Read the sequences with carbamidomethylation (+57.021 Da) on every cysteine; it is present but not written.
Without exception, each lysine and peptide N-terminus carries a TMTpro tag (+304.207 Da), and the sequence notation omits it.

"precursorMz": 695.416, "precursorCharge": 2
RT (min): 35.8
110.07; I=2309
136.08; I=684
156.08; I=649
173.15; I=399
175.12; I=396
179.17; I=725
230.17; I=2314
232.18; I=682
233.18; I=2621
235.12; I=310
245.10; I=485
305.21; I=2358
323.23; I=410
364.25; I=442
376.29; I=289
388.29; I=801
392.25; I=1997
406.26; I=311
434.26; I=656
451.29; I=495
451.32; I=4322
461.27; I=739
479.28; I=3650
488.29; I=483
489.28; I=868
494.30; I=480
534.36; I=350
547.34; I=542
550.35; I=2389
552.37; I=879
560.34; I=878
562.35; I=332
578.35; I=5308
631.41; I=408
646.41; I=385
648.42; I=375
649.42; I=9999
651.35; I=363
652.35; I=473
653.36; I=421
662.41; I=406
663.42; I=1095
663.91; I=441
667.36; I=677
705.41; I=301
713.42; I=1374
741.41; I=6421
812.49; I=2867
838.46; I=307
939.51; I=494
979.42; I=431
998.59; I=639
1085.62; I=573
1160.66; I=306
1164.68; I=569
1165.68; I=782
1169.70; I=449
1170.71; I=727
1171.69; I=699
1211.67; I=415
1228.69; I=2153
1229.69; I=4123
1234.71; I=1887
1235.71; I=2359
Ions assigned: 136.08 -> Imm-Y | 305.21 -> intact tag | 364.25 -> a1 | 392.25 -> b1 | 451.29 -> a2 | 451.32 -> y1 | 461.27 -> b2-H2O | 479.28 -> b2 | 534.36 -> y2-H2O | 550.35 -> a3 | 552.37 -> y2 | 560.34 -> b3-H2O | 578.35 -> b3 | 631.41 -> y3-H2O | 649.42 -> y3 | 713.42 -> a4 | 741.41 -> b4 | 812.49 -> y4 | 838.46 -> b5 | 939.51 -> b6 | 998.59 -> y6
Rank 1: SSVYPTK - 0.99
Molecular formula: C51[13C]14H106N10[15N]4O18; Bond coverage: 6 of 6; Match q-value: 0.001; Protein match: DNA replication licensing factor MCM3 (MCM3, P25205); Residues: 171-177; Precursor neutral mass: 1388.817 Da; Specificity: one end was not made by the enzyme; Residues whose order the peaks leave open: none

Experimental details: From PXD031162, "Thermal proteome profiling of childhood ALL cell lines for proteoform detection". The sample comes from Homo sapiens. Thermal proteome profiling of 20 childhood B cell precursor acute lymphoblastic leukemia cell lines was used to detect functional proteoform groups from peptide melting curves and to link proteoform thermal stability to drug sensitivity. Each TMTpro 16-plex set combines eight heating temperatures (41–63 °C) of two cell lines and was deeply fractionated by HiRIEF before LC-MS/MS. Experimental condition: material: cells; health: childhood B cell precursor acute lymphoblastic leukemia; extract: soluble protein after heat treatment; fraction: 55. The protein sample was treated with trypsin for digestion. MS instrument: Q Exactive HF | fragmentation: HCD.